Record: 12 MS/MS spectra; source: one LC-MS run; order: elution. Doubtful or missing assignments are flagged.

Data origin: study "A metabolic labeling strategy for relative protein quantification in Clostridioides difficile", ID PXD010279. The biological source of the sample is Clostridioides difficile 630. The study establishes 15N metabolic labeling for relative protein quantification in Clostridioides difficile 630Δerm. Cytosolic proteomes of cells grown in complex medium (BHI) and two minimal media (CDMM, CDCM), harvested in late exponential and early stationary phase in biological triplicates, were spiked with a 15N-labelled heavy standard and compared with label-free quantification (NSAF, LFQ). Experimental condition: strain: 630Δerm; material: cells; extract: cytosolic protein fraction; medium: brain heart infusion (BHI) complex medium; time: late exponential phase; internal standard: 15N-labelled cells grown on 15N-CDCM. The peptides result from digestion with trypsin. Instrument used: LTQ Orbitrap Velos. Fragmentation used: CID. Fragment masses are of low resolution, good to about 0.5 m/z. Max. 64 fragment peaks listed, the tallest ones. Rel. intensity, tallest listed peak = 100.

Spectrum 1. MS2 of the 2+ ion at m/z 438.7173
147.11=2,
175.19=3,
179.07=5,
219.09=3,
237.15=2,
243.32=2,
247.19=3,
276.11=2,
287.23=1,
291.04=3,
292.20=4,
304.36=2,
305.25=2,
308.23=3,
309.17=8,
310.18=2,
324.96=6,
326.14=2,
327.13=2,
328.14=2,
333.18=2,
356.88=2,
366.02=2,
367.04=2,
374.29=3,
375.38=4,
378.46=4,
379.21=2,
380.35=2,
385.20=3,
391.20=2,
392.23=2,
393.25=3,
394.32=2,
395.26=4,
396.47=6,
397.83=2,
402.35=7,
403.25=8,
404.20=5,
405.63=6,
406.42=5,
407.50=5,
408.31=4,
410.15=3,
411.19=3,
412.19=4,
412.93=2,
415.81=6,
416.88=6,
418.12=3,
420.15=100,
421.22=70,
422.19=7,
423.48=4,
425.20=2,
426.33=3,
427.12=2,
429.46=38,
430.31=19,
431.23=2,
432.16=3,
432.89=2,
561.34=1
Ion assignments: none
Peptide: not identified

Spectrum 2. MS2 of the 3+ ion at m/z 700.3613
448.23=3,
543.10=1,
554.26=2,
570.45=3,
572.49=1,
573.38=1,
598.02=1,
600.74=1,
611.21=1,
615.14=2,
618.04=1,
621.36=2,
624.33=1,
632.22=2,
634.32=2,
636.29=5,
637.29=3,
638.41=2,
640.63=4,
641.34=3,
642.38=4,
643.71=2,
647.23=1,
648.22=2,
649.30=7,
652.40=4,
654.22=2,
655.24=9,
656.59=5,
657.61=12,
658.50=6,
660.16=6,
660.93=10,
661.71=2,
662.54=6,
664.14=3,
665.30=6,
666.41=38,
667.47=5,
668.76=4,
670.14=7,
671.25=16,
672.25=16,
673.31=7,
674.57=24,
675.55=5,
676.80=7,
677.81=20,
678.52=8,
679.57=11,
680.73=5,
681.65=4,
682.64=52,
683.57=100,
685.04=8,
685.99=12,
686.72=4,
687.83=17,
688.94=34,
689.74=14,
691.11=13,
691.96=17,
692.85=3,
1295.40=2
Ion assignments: none
Peptide: not identified

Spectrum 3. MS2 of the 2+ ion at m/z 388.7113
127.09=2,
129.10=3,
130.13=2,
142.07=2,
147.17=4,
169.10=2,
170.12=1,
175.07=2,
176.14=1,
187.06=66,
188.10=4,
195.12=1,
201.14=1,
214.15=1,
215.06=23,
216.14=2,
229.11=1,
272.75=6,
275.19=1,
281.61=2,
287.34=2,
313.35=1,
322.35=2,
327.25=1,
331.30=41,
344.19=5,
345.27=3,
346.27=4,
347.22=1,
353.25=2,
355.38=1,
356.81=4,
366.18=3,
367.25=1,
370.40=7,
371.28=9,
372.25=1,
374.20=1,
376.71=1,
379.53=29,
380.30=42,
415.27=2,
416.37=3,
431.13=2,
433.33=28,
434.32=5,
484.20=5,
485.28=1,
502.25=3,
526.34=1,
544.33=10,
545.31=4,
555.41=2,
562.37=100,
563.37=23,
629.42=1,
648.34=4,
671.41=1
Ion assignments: 147.17 (y1); 346.27 (y3); 433.33 (y4); 331.30 (y6^2); 344.19 (b3); 502.25 (b5); 129.10 (y1-H2O); 416.37 (y4-NH3); 484.20 (b5-H2O); 379.53 (prec-H2O^2); 434.32 (y4 M+1); 485.28 (b5-H2O M+1)
Peptide: DIDSAKK
Estimated confidence: probable
Lower-ranked matches: EVDSAKK (outside chance)
The evidence is split between these peptides.

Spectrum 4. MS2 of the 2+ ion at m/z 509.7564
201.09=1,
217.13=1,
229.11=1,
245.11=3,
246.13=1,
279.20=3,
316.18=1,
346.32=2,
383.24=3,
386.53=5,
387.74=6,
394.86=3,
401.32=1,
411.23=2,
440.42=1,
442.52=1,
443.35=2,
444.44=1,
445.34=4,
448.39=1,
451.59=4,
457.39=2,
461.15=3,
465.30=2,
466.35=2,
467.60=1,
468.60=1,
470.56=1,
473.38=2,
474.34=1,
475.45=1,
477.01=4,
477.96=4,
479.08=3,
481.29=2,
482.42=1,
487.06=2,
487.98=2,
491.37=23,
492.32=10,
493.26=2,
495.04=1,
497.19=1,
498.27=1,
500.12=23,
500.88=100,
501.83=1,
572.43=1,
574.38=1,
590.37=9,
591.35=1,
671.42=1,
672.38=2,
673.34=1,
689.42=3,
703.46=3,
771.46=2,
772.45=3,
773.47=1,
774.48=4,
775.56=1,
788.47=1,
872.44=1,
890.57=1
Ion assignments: 346.32 (y3); 590.37 (y5); 703.46 (y6); 774.48 (y7); 387.74 (y7^2); 445.34 (y8^2); 245.11 (b2); 500.88 (prec-H2O^2); 591.35 (y5 M+1); 775.56 (y7 M+1)
Peptide: EDAIEDAKK
Estimated confidence: secure

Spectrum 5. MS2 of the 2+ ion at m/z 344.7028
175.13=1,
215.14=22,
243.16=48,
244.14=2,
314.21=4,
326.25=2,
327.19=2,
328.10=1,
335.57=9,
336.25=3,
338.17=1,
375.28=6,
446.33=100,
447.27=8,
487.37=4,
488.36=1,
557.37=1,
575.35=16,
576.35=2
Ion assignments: none
Peptide: not identified

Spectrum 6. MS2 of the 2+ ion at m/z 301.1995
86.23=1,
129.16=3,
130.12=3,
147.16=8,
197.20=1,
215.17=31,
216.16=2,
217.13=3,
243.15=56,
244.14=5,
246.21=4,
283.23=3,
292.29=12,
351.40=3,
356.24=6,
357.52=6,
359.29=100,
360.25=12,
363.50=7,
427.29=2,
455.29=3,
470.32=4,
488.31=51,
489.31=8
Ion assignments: none
Peptide: unassigned

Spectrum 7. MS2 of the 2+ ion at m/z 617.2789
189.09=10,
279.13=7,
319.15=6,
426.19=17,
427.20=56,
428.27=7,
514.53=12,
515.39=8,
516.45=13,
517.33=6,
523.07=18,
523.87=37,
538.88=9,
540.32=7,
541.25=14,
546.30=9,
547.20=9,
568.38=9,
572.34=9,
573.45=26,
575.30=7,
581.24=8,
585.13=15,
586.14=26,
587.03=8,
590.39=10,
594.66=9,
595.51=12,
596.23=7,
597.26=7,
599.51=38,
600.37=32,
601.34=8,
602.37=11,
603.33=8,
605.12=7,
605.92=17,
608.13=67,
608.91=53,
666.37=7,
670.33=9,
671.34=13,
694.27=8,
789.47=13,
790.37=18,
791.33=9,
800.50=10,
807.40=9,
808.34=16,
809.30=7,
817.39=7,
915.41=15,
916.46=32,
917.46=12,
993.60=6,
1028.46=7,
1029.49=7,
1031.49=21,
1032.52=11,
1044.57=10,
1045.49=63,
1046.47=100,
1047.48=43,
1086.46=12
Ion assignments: none
Peptide: unassigned

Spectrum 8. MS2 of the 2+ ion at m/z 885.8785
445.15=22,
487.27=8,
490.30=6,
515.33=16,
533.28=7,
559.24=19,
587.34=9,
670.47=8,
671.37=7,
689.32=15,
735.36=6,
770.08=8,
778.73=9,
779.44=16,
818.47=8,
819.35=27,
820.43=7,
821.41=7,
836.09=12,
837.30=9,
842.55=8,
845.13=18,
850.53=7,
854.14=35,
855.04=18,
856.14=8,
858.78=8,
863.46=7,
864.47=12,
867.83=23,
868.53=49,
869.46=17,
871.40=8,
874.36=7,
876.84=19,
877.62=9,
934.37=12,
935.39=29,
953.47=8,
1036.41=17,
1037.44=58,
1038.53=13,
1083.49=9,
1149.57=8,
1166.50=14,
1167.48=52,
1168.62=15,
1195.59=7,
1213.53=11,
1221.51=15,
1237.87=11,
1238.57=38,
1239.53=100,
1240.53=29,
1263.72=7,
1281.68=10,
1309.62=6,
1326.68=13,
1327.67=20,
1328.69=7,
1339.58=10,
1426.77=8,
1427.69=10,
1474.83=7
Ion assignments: none
Peptide: not identified

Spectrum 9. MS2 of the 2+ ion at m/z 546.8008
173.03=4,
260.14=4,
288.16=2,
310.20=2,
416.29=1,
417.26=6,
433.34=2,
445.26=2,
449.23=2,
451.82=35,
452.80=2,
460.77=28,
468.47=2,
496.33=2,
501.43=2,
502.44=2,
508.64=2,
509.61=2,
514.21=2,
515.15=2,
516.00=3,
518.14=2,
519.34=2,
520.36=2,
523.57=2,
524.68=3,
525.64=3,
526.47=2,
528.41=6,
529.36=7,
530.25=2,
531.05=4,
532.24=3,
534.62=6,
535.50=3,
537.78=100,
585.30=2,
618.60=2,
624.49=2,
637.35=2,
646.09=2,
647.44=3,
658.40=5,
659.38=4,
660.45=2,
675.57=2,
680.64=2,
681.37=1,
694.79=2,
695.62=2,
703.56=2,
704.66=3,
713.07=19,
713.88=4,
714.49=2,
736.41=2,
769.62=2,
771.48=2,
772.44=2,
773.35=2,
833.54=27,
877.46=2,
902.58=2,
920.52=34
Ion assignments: 833.54 (y7); 417.26 (y7^2); 920.52 (y8); 460.77 (y8^2); 173.03 (b2); 260.14 (b3); 451.82 (y8-H2O^2); 537.78 (prec-H2O^2)
Peptide: TASPVDVLYK
Estimated confidence: favoured

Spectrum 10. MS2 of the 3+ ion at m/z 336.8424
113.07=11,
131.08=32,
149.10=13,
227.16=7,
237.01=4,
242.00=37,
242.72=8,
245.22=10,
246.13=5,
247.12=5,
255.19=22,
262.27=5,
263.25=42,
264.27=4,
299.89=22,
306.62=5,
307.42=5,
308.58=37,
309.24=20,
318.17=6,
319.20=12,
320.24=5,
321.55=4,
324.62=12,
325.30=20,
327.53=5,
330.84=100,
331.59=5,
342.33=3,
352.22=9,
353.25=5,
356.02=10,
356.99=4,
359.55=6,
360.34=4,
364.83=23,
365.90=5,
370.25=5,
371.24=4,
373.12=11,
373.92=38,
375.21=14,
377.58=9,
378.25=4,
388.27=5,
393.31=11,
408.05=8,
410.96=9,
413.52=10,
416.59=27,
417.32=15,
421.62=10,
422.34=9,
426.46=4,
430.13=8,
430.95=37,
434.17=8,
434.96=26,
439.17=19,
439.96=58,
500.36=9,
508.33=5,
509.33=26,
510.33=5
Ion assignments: none
Peptide: no confident match

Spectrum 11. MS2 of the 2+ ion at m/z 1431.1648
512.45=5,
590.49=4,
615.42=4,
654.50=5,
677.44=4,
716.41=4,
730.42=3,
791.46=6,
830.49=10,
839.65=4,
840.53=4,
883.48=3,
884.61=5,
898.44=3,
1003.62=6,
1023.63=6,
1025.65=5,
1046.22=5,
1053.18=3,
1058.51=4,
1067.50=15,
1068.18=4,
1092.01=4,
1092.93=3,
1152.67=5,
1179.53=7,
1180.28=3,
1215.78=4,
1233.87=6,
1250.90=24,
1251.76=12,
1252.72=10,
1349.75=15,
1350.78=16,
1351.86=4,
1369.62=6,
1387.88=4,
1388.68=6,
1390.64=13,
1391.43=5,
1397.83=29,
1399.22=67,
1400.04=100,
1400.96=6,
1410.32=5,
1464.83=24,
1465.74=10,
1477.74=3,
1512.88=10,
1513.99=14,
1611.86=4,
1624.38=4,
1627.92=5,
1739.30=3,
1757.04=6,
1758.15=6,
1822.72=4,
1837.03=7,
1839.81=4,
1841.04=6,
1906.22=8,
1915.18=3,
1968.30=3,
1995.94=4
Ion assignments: 839.65 (y7); 1025.65 (y8); 1250.90 (y10); 1397.83 (y11); 1512.88 (y12); 1627.92 (y13); 1757.04 (y14); 830.49 (b7); 1349.75 (b11); 1464.83 (b12); 1611.86 (b13); 1837.03 (b15); 1233.87 (y10-NH3); 1251.76 (y10 M+1); 1465.74 (b12 M+1); 1758.15 (y14 M+1)
Peptide: [Gln->pyro-Glu]-QFVEEITKM[Oxidation]EDDFPQWYTDVITK
Estimated confidence: probable

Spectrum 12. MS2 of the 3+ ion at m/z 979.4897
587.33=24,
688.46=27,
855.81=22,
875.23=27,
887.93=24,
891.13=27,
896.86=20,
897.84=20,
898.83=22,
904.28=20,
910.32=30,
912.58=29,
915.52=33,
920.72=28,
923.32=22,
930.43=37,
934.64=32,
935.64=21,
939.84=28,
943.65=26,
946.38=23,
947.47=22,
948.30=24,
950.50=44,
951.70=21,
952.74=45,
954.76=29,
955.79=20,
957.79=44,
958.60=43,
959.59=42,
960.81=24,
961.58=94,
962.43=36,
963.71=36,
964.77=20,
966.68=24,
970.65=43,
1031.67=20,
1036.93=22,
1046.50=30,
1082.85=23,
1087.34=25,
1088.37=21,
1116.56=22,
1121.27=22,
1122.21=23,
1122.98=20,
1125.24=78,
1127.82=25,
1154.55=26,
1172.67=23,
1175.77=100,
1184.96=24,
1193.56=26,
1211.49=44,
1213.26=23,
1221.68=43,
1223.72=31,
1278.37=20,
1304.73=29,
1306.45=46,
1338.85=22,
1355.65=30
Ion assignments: 587.33 (y5); 688.46 (y6); 930.43 (y8); 1338.85 (y23^2); 1046.50 (b9); 1193.56 (b10); 1306.45 (b11); 897.84 (b15^2); 954.76 (b16^2); 1125.24 (b19^2); 1175.77 (b20^2)
Peptide: IFTLEEALEFIEDDELVEITPDSIR
Estimated confidence: favoured